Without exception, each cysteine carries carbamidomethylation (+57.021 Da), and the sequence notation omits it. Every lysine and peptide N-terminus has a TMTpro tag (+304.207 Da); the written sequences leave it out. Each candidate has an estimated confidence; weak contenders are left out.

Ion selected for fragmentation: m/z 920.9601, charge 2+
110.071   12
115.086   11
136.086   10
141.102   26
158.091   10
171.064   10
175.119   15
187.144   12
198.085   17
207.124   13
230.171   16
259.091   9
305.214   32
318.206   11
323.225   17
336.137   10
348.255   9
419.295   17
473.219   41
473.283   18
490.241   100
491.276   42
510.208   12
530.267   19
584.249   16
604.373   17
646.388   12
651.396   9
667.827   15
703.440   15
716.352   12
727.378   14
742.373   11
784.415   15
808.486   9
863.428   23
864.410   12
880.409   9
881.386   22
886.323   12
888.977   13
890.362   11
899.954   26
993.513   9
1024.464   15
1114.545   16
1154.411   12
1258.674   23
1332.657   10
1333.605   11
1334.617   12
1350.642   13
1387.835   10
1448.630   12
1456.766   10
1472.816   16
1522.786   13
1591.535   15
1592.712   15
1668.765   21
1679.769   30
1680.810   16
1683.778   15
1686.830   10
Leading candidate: ADIVNYNQEPMSR
Confidence in the match: 99%
Next best: none found
Precursor mass error: -2.9 ppm | Cleavages seen: 6 of 12 | Source protein: Ras-related protein Rab-28 (RAB28, P51157) | Organism: Homo sapiens | Measured neutral mass: 1839.906 Da
Peak identities:
110.071   12 = ?
115.086   11 = ?
136.086   10 = ?
141.102   26 = ?
158.091   10 = y1-NH3
171.064   10 = ?
175.119   15 = y1
187.144   12 = ?
198.085   17 = ?
207.124   13 = ?
230.171   16 = ?
259.091   9 = ?
305.214   32 = whole tag
318.206   11 = ?
323.225   17 = ?
336.137   10 = ?
348.255   9 = a1
419.295   17 = ?
473.219   41 = y4-NH3
473.283   18 = ?
490.241   100 = y4
491.276   42 = b2
510.208   12 = ?
530.267   19 = ?
584.249   16 = ?
604.373   17 = b3
646.388   12 = ?
651.396   9 = ?
667.827   15 = ?
703.440   15 = b4
716.352   12 = ?
727.378   14 = ?
742.373   11 = ?
784.415   15 = ?
808.486   9 = ?
863.428   23 = ?
864.410   12 = ?
880.409   9 = ?
881.386   22 = ?
886.323   12 = ?
888.977   13 = ?
890.362   11 = ?
899.954   26 = ?
993.513   9 = ?
1024.464   15 = y8
1114.545   16 = ?
1154.411   12 = ?
1258.674   23 = ?
1332.657   10 = y11-H2O
1333.605   11 = y11-NH3
1334.617   12 = y11-NH3 13C
1350.642   13 = y11
1387.835   10 = ?
1448.630   12 = y12-NH3
1456.766   10 = ?
1472.816   16 = ?
1522.786   13 = ?
1591.535   15 = ?
1592.712   15 = ?
1668.765   21 = ?
1679.769   30 = ?
1680.810   16 = ?
1683.778   15 = ?
1686.830   10 = ?

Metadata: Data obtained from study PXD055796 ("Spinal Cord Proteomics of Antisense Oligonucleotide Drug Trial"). This one is from Homo sapiens. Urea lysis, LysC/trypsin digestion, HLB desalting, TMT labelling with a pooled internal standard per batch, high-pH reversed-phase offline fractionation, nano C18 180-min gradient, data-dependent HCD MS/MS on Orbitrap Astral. Experimental condition: run type: fraction series; material: spinal cord tissue; extract: high-pH reversed-phase peptide fraction; fraction: 60. Digestion enzyme: trypsin. Fragmentation by HCD; spectra measured on Orbitrap Astral.